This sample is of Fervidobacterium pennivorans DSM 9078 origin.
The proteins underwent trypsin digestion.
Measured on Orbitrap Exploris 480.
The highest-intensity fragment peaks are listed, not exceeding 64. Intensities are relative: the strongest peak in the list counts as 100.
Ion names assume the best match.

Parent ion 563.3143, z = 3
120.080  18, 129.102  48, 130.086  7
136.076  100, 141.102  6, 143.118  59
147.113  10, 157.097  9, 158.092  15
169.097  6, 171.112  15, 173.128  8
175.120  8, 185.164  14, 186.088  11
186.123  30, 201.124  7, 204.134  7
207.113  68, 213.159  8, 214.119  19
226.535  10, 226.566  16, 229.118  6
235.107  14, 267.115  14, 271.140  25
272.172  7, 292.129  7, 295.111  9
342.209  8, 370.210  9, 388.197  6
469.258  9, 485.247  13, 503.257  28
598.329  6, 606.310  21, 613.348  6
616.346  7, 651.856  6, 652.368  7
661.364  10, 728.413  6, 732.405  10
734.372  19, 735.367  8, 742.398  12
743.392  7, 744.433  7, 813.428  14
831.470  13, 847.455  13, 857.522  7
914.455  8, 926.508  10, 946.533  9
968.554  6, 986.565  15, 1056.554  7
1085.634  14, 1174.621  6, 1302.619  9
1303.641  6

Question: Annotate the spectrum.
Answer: 120.080: imm F, 158.092: a(2), 175.120: y(1), 186.088: b(2), 469.258: y(3), 606.310: y(4), 734.372: y(5), 742.398: b(7), 847.455: y(6), 946.533: y(7), 1174.621: y(9)

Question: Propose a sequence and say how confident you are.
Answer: NASLKDIVIQHFFR (prob. 0.99)

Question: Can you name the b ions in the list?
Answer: b2 and b7.

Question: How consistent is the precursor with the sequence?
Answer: The error is +0.3 ppm relative to the theoretical m/z of 563.3141.

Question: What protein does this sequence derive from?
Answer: Phytoene dehydrogenase-like oxidoreductase (Ferpe_1066, H9UCD0), residues 195 to 208.